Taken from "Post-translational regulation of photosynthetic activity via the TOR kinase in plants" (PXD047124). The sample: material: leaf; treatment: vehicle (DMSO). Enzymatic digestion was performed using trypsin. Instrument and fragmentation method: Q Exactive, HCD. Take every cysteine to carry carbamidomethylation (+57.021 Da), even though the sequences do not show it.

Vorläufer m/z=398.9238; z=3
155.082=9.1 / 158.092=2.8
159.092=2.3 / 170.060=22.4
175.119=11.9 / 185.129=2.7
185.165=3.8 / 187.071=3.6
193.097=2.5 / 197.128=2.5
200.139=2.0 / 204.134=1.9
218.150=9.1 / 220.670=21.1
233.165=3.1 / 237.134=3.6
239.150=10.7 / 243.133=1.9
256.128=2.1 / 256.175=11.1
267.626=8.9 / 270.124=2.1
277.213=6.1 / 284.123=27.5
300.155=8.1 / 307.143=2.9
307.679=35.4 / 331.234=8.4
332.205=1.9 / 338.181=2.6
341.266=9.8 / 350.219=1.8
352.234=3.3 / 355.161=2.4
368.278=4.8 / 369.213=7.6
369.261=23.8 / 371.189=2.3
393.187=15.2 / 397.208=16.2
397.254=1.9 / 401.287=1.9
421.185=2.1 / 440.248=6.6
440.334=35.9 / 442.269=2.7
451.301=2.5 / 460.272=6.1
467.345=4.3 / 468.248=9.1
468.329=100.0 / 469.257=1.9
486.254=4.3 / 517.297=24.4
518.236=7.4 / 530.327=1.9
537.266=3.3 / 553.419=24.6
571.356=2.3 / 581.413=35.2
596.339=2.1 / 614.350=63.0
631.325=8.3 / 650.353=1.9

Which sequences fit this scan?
{"VRLVLPGELAK": 0.99}

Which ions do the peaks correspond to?
468.329 b4, 614.350 y6, 440.334 a4, 307.679 y6 2+, 581.413 b5, 284.123 int(PGE), 553.419 a5, 517.297 y5, 369.261 b3, 397.208 int(LPGE), 256.175 b2, 239.150 b2-NH3, 341.266 a3, 218.150 y2, 155.082 int(PG), 468.248 int(PGELA), 331.234 y3, 300.155 int(GEL), 460.272 y4, 187.071 int(GE), 352.234 b3-NH3, 442.269 y4-H2O, 185.129 int(LA), 451.301 b4-NH3, 596.339 y6-H2O, 200.139 y2-H2O, 243.133 int(EL)

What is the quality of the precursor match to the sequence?
Taking 398.9238 as the calculated m/z, the error equals 0.0 ppm.

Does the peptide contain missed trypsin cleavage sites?
The chain stayed uncut after R2, which makes 1.

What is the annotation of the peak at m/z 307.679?
That peak, m/z 307.679, is y6 2+: the last 6 residues (PGELAK), charge 2+.

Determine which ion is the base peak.
m/z 468.329 corresponds to b4, i.e. the first 4 residues (VRLV), charge 1+.